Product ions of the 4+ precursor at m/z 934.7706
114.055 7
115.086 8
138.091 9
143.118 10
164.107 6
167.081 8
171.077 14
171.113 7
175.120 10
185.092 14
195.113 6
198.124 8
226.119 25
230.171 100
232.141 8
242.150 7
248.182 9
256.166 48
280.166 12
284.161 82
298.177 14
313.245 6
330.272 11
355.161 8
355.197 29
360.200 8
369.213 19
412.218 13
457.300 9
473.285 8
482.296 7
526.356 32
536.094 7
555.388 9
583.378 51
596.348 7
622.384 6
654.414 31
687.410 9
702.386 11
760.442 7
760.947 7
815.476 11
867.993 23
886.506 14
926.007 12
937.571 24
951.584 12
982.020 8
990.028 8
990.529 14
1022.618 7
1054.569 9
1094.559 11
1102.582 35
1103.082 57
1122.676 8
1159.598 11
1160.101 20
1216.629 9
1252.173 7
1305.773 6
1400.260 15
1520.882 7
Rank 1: (ac)-AGLAGPAK(tmt)PSLALNPQEDSQFEK(tmt)ALTQIQGR (very strong)
Elemental formula: C159[13C]8H273N43[15N]2O51
Monoisotopic mass: 3735.0361 Da
Precursor mass error: +4.6 ppm
Cleavages seen: 20 of 30
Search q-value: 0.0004
Protein match: MKI67 FHA domain-interacting nucleolar phosphoprotein (Nifk, Q91VE6)
Observed mass: 3735.053 Da
Order taken from the database: P6-K8, P9-A12, P15-Q16, E17-D18, S19-Q20, F21-E22, T26-Q27
Annotation:
| m/z | ion |
|---|---|
| 114.055 | b1 |
| 171.077 | b2 |
| 175.120 | y1 |
| 226.119 | int(AGP) |
| 230.171 | cleaved tag |
| 232.141 | y2 |
| 242.150 | int(GLA) |
| 256.166 | a3 |
| 280.166 | int(PSL-H2O) |
| 284.161 | b3 |
| 298.177 | int(PSL) |
| 355.161 | int(PQE) |
| 355.197 | b4 |
| 360.200 | y3 |
| 369.213 | int(PSLA) |
| 412.218 | b5 |
| 473.285 | y4 |
| 482.296 | int(PSLAL) |
| 526.356 | int(PAK(tmt)) |
| 583.378 | int(GPAK(tmt)) |
| 622.384 | y9^2 |
| 702.386 | y6 |
| 760.442 | y11^2 |
| 760.947 | y11^2 13C |
| 815.476 | y7 |
| 867.993 | y13^2 |
| 886.506 | y8 |
| 937.571 | b8 |
| 990.028 | y15^2 |
| 990.529 | y15^2 13C |
| 1102.582 | y17^2 |
| 1103.082 | y17^2 13C |
| 1159.598 | y18^2 |
| 1160.101 | y18^2 13C |
| 1305.773 | b12 |
| 1400.260 | y23^2 |

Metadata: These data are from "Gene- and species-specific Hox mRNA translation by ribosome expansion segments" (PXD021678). Sample: Mus musculus. Recorded for this sample: strain: C3H/10T1/2; material: cell lysate; extract: 4xS1m aptamer RNA pulldown, RNase A eluate. Cleaved with trypsin. Instrument: LTQ Orbitrap Elite, HCD.